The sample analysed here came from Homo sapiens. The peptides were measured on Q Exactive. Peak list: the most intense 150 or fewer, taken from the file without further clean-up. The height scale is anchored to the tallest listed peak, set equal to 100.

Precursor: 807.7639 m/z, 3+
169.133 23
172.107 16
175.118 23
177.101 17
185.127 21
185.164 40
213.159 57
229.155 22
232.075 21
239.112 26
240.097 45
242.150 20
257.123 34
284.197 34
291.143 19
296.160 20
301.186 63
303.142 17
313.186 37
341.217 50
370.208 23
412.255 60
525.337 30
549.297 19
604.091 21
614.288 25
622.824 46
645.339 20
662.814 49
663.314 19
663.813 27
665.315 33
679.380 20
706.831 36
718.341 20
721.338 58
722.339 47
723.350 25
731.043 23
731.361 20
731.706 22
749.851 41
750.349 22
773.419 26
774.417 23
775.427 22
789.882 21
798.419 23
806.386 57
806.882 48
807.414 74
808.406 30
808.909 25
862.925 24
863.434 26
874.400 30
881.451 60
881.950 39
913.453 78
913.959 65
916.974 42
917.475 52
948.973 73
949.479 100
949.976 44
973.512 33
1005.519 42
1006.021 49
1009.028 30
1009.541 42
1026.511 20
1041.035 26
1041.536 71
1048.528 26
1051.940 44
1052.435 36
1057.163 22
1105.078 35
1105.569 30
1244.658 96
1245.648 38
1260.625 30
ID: none found
Measured neutral mass: 2420.270 Da